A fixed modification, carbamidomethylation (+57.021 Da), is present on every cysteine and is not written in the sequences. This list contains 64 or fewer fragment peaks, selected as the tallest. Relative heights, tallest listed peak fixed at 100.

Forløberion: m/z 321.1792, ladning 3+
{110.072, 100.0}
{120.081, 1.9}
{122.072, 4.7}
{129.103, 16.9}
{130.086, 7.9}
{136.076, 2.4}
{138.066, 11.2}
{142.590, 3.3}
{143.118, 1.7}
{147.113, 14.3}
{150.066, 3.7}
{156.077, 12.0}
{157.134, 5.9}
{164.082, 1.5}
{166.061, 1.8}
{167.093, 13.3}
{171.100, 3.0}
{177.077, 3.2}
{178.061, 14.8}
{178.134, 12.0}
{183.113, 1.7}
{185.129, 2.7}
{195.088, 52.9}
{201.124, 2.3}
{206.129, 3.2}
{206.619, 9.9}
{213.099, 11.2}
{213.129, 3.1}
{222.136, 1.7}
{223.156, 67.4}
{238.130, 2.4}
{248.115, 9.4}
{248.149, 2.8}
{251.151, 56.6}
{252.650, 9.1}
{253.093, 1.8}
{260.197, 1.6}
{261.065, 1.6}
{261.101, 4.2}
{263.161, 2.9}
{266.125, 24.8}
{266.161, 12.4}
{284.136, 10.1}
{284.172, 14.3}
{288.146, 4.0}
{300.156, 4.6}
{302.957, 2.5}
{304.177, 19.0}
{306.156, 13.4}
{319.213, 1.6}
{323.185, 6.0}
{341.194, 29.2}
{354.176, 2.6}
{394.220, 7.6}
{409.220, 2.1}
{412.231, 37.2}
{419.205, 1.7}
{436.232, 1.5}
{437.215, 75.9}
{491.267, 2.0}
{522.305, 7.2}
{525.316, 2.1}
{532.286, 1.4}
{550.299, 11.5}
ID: HIADLAGHK (prob. 0.99)
Elemental formula: C42H68N14O12
Calculated mass: 960.5141 Da
Intensity explained: 79%
Bond coverage: 6 of 8
Residues whose order the peaks leave open: H1-I2, A3-D4
Identified fragments:
Imm-H	110.072
y1-H2O	129.103
y1-NH3	130.086
y2^2	142.590
y1	147.113
int IA-CO	157.134
int GH-CO	167.093
y3^2	171.100
int IA	185.129
int GH	195.088
y4^2	206.619
a2	223.156
b2	251.151
y5^2	263.161
int AGH	266.125
y2-H2O	266.161
y2	284.172
int IAD	300.156
b3-H2O	304.177
y3-H2O	323.185
y3	341.194
y4-H2O	394.220
a4	409.220
y4	412.231
b4-H2O	419.205
b4	437.215
a5	522.305
y5	525.316
b5-H2O	532.286
b5	550.299

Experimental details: The specimen is from Salmo salar. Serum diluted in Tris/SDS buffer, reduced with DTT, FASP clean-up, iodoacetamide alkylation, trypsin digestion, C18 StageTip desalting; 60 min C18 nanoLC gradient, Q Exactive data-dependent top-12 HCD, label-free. Digest: trypsin. The fragmentation method was HCD, and the measurements were made on Q Exactive.